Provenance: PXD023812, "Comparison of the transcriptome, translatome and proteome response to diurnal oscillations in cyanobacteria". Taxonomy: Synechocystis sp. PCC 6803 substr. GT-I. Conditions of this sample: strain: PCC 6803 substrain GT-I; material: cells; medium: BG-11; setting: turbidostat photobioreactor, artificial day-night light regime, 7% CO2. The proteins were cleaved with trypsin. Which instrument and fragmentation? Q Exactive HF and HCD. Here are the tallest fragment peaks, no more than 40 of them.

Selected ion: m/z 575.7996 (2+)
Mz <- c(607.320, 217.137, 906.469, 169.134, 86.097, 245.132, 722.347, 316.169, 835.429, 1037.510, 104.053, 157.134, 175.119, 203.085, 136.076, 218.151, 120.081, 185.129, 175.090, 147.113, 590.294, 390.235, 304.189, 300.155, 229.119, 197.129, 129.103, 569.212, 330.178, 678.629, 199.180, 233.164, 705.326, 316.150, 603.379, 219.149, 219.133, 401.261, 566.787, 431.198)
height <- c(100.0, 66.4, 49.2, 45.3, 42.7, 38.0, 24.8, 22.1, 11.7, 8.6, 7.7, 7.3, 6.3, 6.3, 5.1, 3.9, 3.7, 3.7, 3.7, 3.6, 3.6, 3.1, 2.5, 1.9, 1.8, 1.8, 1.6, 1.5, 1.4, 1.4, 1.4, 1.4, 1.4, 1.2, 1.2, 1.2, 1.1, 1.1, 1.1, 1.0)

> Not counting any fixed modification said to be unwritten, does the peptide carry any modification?
None.

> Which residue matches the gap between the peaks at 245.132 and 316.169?
For a gap of 71.037, the match is alanine (A), with residue mass 71.037.

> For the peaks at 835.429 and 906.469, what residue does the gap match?
Gap 71.040: alanine (A), residue mass 71.037.

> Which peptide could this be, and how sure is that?
IMAIDPYTAR - 99%

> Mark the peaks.
y1 +R 175.119, y5 607.320, y6 +D 722.347, y7 +I 835.429, y8 +A 906.469, y9 +M 1037.510, b2 +IM 245.132, b3 +A 316.169, y3-NH3 330.178, y5-NH3 590.294, y6-NH3 705.326, a2 217.137, AI-CO internal 157.134, MA-CO internal 175.090, AI internal 185.129, MA internal 203.085, ID internal 229.119, AID internal 300.155, MAID internal 431.198, imm. L/I 86.097, imm. M 104.053, imm. Y 136.076